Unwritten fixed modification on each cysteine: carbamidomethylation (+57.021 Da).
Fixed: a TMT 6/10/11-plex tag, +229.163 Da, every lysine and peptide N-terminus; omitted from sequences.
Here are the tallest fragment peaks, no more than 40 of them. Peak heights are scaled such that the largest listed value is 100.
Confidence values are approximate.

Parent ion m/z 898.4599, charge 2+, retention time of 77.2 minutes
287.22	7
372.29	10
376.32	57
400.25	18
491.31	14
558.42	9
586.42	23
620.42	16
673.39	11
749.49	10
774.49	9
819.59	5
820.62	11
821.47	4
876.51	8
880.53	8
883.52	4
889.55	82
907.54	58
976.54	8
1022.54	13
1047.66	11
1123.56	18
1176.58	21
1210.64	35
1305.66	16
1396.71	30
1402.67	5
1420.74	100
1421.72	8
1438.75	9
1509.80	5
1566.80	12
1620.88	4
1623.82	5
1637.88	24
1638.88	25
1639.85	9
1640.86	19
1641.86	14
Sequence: GLWSTDSAEEDK
Certainty: 99%
Other candidates: none
Modifications: only the fixed ones; Calculated monoisotopic mass: 1794.9042 Da; Precursor mass error: +0.6 ppm; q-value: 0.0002; Organism: Homo sapiens; Observed mass: 1794.905 Da; Order not shown by the fragments: none
Ion assignments:
287.22	7 "b1"
372.29	10 "a2"
376.32	57 "y1"
400.25	18 "b2"
491.31	14 "y2"
558.42	9 "a3"
586.42	23 "b3"
620.42	16 "y3"
673.39	11 "b4"
749.49	10 "y4"
774.49	9 "b5"
819.59	5 "unassigned"
820.62	11 "y5"
821.47	4 "y5 M+1"
876.51	8 "unassigned"
880.53	8 "unassigned"
883.52	4 "unassigned"
889.55	82 "unassigned"
907.54	58 "y6"
976.54	8 "b7"
1022.54	13 "y7"
1047.66	11 "b8"
1123.56	18 "y8"
1176.58	21 "b9"
1210.64	35 "y9"
1305.66	16 "b10"
1396.71	30 "y10"
1402.67	5 "b11-H2O"
1420.74	100 "b11"
1421.72	8 "b11 M+1"
1438.75	9 "unassigned"
1509.80	5 "y11"
1566.80	12 "unassigned"
1620.88	4 "unassigned"
1623.82	5 "unassigned"
1637.88	24 "unassigned"
1638.88	25 "unassigned"
1639.85	9 "unassigned"
1640.86	19 "unassigned"
1641.86	14 "unassigned"

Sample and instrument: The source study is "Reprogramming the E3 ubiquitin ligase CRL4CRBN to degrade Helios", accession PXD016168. The material is from Homo sapiens. Experimental condition: run type: fraction series; strain: Jurkat; material: cells; health: T-cell acute lymphoblastic leukemia cell line; time: 4 hours; tmt channels: vehicle (DMSO) x3, ALV1 1 µM, ALV2 1 µM; fraction: 15. The digest was prepared with trypsin. Instrument: Orbitrap Fusion Lumos; fragmentation: CID. Low-resolution MS/MS; allow 0.5 m/z on fragment masses.